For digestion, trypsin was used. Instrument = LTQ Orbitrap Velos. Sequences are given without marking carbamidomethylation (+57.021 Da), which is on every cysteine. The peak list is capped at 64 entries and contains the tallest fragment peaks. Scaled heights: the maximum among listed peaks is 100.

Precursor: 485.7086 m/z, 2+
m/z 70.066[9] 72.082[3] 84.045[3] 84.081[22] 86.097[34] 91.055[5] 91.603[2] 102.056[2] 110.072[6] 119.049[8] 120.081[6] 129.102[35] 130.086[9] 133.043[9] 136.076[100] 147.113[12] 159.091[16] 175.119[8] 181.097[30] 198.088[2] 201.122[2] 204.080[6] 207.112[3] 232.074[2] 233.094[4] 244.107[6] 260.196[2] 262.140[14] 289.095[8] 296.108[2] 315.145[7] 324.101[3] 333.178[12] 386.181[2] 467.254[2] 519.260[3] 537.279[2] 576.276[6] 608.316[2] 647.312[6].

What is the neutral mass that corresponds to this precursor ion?
Take the m/z, subtract 1.00728, multiply what remains by 2, and you get 969.403 Da.

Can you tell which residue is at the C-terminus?
Lysine (K).

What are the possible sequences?
YCAGWADK
Match probability: 0.99
Close rivals: none found

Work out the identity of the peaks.
imm(K-NH3) 84.081, y1-H2O 129.102, y1-NH3 130.086, imm(C(cam)) 133.043, imm(Y) 136.076, y1 147.113, imm(W) 159.091, CA-CO internal 204.080, CA internal 232.074, GW internal 244.107, y2 262.140, CAG internal 289.095, a2 296.108, AGW internal 315.145, b2 324.101, y3 333.178, AGWA internal 386.181, y4 519.260, y5 576.276, y6 647.312

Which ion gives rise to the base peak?
m/z 136.076 = imm(Y); the immonium ion of tyrosine.

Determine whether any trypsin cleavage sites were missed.
There are none.

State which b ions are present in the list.
b2.